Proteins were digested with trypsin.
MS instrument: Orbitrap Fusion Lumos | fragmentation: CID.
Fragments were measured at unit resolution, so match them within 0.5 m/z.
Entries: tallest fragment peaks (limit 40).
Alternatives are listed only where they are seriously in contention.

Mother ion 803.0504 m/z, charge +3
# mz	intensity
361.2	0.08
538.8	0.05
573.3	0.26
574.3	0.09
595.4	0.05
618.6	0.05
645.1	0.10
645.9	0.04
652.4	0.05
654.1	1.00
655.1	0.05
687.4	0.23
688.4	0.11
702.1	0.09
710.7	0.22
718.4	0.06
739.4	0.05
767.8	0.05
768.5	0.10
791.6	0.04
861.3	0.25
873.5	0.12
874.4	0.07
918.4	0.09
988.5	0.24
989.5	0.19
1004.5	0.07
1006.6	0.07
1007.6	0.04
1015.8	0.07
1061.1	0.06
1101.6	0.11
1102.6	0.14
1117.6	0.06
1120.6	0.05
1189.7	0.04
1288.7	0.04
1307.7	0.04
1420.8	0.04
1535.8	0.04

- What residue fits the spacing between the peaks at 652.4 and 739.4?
  With a residue mass of 87.0, serine (S) matches the gap of 87.0.

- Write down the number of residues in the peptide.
  Residues: 18.

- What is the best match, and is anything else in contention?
  [TMT6plex]-YQMSGPIDNAIDWNPDWR
Confidence: near certain

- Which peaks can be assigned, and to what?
  361.2 y2, 573.3 y4, 687.4 y5, 873.5 y6, 988.5 y7, 1101.6 y8, 652.4 b3, 739.4 b4, 1006.6 b7, 618.6 b9++, 654.1 b10++, 710.7 b11++, 767.8 b12++, 861.3 b13++, 918.4 b14++, 1288.7 b10-H2O, 645.1 b10-H2O++, 574.3 y4 isotope, 688.4 y5 isotope, 874.4 y6 isotope, 1007.6 b7 isotope

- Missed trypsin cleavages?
  No site was missed.

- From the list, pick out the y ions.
  y2, y4, y5, y6, y7 and y8.